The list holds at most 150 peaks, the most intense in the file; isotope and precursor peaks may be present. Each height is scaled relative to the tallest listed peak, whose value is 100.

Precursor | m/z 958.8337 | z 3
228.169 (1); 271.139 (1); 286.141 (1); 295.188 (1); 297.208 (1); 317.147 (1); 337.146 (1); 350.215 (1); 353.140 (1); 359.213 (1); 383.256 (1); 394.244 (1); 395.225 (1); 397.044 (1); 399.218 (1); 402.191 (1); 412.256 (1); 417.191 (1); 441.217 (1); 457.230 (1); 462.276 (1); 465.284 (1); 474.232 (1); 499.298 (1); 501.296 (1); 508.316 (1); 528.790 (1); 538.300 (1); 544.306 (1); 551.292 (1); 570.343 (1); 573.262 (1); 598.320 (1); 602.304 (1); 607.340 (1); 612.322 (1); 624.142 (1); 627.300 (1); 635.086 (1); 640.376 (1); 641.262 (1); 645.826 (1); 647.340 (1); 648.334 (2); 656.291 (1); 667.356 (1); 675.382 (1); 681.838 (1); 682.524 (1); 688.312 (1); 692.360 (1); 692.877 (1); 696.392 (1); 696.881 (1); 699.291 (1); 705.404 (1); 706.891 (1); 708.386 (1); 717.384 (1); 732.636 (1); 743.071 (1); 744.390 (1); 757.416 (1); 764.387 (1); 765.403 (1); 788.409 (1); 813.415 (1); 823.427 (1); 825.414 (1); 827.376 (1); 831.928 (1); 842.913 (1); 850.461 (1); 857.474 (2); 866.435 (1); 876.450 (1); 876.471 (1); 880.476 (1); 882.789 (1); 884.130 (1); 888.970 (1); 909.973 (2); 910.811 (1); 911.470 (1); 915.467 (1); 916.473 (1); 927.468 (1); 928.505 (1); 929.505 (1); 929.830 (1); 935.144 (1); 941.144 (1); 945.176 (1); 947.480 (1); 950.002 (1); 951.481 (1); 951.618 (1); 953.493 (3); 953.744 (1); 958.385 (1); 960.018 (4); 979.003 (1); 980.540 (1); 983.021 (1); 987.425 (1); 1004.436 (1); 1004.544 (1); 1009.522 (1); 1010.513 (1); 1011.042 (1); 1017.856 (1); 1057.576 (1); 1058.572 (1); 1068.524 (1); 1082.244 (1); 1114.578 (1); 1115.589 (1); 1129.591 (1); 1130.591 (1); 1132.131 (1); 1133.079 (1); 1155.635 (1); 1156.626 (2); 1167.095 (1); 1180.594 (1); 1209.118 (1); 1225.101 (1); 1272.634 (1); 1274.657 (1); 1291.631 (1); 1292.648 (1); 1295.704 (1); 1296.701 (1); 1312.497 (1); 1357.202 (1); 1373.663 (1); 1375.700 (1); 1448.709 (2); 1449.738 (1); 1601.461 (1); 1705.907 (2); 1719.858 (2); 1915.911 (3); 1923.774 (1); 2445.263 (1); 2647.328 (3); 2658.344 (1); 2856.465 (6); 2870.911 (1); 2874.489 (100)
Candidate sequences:
* KVTTNAEIAQVGTISANGDKEVGEMIAK (confidence 90%)
Elemental formula: C121H208N34O44S; Calculated mass: 2873.4804 Da; Backbone bonds with an ion: 16 of 27; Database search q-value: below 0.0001; Source protein: Chaperonin GroEL (groEL, B8H163); Residues: 137-164; Species: Caulobacter vibrioides; Stretches of unproven order: K1-V2, T3-N5, A6-E7, T13-I14, N17-D19, E21-V22, G23-E24, I26-K28
What each peak is: b2 228.169 | b4-H2O 412.256 | y4 462.276 | b10(2+) 528.790 | b5 544.306 | b6-NH3 598.320 | y12(2+) 645.826 | y6 648.334 | b7 744.390 | b15(2+) 757.416 | y16(2+) 831.928 | b8 857.474 | y8 876.450 | y18(2+) 909.973 | b19-NH3(2+) 927.468 | b9 928.505 | b9 isotope 929.505 | y9 1004.544 | y20(2+) 1009.522 | b11 1155.635 | b25(2+) 1272.634 | b13-H2O 1295.704 | y14 1448.709 | y17 1719.858 | y26 2647.328 | prec 2874.489

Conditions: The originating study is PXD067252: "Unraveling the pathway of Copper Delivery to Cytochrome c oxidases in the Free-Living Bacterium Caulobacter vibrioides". This one is from Caulobacter vibrioides NA1000. The study examines how Caulobacter vibrioides delivers copper to its aa3-type and cbb3-type cytochrome c oxidases, including the roles of the FixI ATPase, the PccA chaperone, CtaG and the outer membrane receptor TccA. Label-free proteomics compared whole-cell proteomes of wild type and Cu-trafficking or oxidase mutants, and of cells grown aerobically or microaerobically in PYE medium. Experimental condition: strain: NA1000; material: whole cells. Proteolytic enzyme: trypsin. Instrument for these spectra: timsTOF Pro.